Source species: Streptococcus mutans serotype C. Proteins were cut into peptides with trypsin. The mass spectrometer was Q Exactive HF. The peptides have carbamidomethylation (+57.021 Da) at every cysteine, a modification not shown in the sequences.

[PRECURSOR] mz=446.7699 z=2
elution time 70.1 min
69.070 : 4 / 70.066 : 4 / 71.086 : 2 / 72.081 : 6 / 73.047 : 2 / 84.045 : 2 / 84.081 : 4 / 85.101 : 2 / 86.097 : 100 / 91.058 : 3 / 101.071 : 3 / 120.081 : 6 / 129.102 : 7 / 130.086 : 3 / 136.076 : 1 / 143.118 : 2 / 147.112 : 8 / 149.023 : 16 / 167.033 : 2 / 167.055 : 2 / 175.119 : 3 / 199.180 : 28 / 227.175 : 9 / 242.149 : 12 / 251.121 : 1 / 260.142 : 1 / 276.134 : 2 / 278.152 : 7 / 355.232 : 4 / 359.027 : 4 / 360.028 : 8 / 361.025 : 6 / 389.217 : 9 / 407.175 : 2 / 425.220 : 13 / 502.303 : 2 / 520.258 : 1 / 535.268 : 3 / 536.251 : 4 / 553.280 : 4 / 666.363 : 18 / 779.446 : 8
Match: ILLQFMK
Chance of being right: 99%
PTMs: none; Molecular formula: C43H73N9O9S; Monoisotopic mass: 891.5252 Da; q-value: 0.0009
Fragment annotation: 84.045: Imm-Q-NH3, 84.081: Imm-K-NH3, 86.097: Imm-L/I, 101.071: Imm-Q, 120.081: Imm-F, 129.102: y1-H2O, 130.086: y1-NH3, 147.112: y1, 199.180: a2, 227.175: b2, 242.149: internal LQ, 260.142: y2-H2O, 276.134: internal QF, 278.152: y2, 355.232: internal LLQ, 389.217: internal LQF, 407.175: internal QFM, 425.220: y3, 502.303: internal LLQF, 520.258: internal LQFM, 535.268: y4-H2O, 536.251: y4-NH3, 553.280: y4, 666.363: y5, 779.446: y6